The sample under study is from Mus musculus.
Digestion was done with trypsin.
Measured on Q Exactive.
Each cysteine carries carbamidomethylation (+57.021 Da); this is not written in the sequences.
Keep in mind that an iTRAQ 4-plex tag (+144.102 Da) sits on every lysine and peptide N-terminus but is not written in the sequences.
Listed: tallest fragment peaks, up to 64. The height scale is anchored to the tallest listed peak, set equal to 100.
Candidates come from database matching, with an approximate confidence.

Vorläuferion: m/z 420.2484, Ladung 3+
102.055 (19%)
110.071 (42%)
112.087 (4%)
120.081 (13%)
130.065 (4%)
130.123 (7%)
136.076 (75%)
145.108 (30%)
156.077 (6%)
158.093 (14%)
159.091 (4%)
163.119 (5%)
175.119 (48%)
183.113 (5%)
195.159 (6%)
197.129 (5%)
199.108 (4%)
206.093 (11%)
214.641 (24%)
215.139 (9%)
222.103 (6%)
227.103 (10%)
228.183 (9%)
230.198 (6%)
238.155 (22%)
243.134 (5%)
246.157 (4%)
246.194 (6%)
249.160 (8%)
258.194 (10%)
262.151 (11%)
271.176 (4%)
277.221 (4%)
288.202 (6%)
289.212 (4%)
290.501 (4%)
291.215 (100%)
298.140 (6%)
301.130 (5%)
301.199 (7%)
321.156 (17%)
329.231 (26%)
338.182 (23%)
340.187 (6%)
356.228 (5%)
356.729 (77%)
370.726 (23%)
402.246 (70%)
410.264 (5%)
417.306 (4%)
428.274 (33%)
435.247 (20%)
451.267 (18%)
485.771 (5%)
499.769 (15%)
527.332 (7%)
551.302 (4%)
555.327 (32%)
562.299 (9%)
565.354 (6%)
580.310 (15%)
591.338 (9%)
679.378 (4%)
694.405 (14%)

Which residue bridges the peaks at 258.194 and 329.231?
The spacing of 71.037 matches alanine (A), whose residue mass is 71.037.

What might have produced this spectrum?
IAPELYHK
How sure: 90%

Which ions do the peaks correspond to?
291.215 is y1; 136.076 is imm. Y; 110.071 is imm. H; 428.274 is y2; 555.327 is b4; 145.108 is intact tag; 329.231 is b2; 214.641 is y2^2; 102.055 is imm. E; 258.194 is b1; 591.338 is y3; 527.332 is a4; 340.187 is PEL internal; 298.140 is APE internal; 230.198 is a1; 410.264 is y2-H2O